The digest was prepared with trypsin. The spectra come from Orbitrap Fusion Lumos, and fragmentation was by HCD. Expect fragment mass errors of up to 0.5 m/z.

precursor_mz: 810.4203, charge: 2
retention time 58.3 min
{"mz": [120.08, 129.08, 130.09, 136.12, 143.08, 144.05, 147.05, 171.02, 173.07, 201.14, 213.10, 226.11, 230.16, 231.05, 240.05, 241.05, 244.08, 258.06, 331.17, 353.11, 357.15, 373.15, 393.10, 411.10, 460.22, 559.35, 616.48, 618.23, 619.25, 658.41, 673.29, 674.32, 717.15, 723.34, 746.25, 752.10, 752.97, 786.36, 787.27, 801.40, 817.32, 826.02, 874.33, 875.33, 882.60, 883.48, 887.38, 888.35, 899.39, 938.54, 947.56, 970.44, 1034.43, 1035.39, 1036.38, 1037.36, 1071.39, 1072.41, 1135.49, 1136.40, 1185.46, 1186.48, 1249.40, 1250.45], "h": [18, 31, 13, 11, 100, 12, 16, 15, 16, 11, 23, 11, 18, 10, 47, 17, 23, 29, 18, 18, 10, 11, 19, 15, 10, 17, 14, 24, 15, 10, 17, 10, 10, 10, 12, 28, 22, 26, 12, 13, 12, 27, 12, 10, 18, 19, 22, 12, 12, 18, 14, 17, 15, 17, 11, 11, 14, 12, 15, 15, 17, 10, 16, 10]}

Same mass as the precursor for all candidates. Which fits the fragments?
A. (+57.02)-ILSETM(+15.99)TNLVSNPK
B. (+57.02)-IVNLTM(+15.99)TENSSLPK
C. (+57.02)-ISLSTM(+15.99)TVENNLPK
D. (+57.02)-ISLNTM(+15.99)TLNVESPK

Result: D, (+57.02)-ISLNTM(+15.99)TLNVESPK. Count the b and y ions that match: 4 for A, 6 for B, 8 for C and 14 for D.

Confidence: fairly high
Assigned peaks:
147.05	y1 +K
244.08	y2 +P
331.17	y3 +S
460.22	y4 +E
673.29	y6 +NV
786.36	y7 +L
887.38	y8 +T
1034.43	y9 +M(+15.99)
1135.49	y10 +T
1249.40	y11 +N
171.02	b1 +(+57.02)-I
258.06	b2 +S
947.56	b8
129.08	y1-H2O
226.11	y2-H2O
240.05	b2-H2O
353.11	b3-H2O
817.32	b7-NH3
143.08	a1
230.16	a2
559.35	y5 or y10-H2O++
801.40	parent-H2O++
787.27	y7 13C
888.35	y8 13C
1250.45	y11 13C